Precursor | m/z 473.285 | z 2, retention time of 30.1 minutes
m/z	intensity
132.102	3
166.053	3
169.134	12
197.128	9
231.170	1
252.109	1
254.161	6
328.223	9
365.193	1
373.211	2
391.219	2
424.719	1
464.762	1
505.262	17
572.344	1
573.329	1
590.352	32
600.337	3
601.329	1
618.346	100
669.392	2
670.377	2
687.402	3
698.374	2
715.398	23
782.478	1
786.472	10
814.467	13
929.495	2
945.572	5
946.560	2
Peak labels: y1 (132.102), y2 (231.170), y3 (328.223), b2 (254.161), b3 (391.219), b4 (505.262), b5 (618.346), b6 (715.398), b7 (814.467), b3-H2O (373.211), b5-H2O (600.337), b6-NH3 (698.374), a5 (590.352), a6 (687.402), a7 (786.472), internal PV-CO (169.134), internal PV (197.128), internal HN (252.109), internal HNL (365.193)
Best hit: RPHNLPVL
P(correct): 99%
Competing matches: none in contention
Modifications: none
Bond coverage: 6 of 7
Neutral mass: 944.555 Da

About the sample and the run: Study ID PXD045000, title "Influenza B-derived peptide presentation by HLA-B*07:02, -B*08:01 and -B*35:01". Species sampled: Homo sapiens. Experimental condition: strain: C1R.B*07:02; material: B-lymphoblastoid cells; genotype: transfected with HLA-B*07:02; treatment: uninfected; extract: HLA class I peptides immunopurified with W6/32 antibody; fraction: pool 8. The peptides under study were measured in the absence of a protease digestion step. MS instrument: Q Exactive.